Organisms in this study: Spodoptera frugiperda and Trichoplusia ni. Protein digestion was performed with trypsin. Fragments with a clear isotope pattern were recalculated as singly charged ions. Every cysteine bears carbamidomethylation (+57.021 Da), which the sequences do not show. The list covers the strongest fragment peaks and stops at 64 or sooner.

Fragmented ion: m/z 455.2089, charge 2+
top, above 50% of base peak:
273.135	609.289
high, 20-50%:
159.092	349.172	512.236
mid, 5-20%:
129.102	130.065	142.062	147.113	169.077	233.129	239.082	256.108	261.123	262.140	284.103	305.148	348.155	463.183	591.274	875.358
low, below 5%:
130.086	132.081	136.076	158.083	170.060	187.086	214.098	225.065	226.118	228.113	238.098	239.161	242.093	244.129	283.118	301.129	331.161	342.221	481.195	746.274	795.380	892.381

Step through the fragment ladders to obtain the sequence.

Precursor neutral mass is 908.403 Da (m/z 455.2089, charge state 2+).

Beginning at water plus a proton (19.018), read the y ions from the C-terminus:
y1 147.113: +128.095 = K
y2 262.140: +115.027 = D
y3 349.172: +87.032 = S
y4 512.236: +163.064 = Y
y5 609.289: +97.053 = P
The last y ion falls 300.12 short of MH+, which corresponds to a gap that fits H + Y, or N + W (order open)

Sequence with mass gaps: [300.12]PYSDK.

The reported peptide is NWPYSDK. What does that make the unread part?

300.12 = NW (calculated 300.122)
The peptide's calculated mass is 908.403 Da.

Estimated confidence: 99%
Annotated peaks: y1-H2O 129.102; y1-NH3 130.086; Imm-Y 136.076; y1 147.113; Imm-W 159.092; int(PY-CO) 233.129; y2-H2O 244.129; int(PY) 261.123; y2 262.140; a2 273.135; b2-H2O 283.118; b2-NH3 284.103; b2 301.129; y5++ 305.148; y3-H2O 331.161; int(PYS) 348.155; y3 349.172; int(PYSD) 463.183; y4 512.236; y5-H2O 591.274; y5 609.289; b6-NH3 746.274